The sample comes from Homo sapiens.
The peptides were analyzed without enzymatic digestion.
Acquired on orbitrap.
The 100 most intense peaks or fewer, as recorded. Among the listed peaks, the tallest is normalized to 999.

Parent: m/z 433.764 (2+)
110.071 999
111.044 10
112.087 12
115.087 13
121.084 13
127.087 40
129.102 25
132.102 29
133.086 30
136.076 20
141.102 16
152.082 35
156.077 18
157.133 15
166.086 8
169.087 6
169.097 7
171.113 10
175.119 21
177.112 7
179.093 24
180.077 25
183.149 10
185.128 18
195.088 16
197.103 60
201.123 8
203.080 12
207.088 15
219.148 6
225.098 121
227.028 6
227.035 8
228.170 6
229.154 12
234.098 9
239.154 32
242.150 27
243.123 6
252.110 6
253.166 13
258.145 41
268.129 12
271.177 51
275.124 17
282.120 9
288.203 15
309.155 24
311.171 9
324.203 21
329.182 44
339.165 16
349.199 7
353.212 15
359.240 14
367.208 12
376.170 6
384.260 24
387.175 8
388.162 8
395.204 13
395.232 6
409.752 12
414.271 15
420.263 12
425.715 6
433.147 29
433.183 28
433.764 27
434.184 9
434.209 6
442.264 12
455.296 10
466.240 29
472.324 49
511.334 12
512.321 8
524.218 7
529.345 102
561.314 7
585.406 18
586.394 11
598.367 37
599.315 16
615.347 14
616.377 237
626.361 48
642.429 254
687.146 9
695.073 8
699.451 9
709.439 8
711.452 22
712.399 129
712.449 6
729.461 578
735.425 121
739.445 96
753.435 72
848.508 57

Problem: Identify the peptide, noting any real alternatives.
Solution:
1. HSGIALRL, probability 99%

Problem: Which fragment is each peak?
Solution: Imm-H 110.071, Imm-R-NH3 112.087, y1 132.102, int(IA-CO) 157.133, int(GI) 171.113, int(IA) 185.128, a2 197.103, b2-H2O 207.088, b2 225.098, int(GIA) 242.150, int(SGI) 258.145, y2-NH3 271.177, b3 282.120, y2 288.203, int(SGIA) 329.182, a4 367.208, y3-NH3 384.260, b4 395.204, precursor 2+ 433.764, y4-NH3 455.296, b5 466.240, y4 472.324, b6-H2O 561.314, y5 585.406, y6 642.429, y7-H2O 711.452, y7-H2O iso1 712.449, y7 729.461, b7 735.425